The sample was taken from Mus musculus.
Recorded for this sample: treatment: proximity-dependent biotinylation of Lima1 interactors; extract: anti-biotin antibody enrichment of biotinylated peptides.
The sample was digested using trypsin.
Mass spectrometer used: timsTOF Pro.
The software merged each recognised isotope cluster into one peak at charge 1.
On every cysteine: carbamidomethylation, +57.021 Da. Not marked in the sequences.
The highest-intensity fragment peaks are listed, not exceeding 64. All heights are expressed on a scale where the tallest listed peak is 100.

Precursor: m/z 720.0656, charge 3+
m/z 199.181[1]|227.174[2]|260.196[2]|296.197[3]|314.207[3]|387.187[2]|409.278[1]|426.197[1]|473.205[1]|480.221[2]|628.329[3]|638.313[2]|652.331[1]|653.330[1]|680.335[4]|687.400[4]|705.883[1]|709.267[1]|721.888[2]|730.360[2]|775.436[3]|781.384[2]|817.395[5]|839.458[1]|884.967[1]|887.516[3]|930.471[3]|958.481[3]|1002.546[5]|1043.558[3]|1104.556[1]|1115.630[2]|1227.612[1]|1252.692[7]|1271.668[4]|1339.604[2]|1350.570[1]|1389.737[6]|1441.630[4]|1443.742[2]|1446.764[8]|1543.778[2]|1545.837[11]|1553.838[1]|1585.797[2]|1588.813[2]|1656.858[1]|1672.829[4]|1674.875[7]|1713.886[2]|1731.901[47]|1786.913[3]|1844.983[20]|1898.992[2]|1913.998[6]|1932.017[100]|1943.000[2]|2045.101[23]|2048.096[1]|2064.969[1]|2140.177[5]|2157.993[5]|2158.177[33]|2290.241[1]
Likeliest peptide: LLSLGEVGHHIDLSGQLELK
Chance of being right: 99%
Modified residues: none | Formula: C96H160N26O30 | Precursor mass error: -2.0 ppm | Matched intensity: 79% | Neutral mass: 2157.175 Da | Termini: one end was not made by the enzyme
Identified fragments: y18 = 1932.017, y16 = 1731.901, precursor = 2158.177, y19 = 2045.101, y17 = 1844.983, y14 = 1545.837, y13 = 1446.764, y11 = 1252.692, y15 = 1674.875, y18-18 = 1913.998, y12 = 1389.737, y9 = 1002.546, b12 = 1271.668, y6 = 687.400, y8 = 887.516, b10 = 1043.558, b3 = 314.207, b3-18 = 296.197, b18 = 1898.992, int SLGE = 387.187, b2 = 227.174, y10 = 1115.630, y2 = 260.196, y16-18 = 1713.886, b4-18 = 409.278, b16 = 1656.858, a2 = 199.181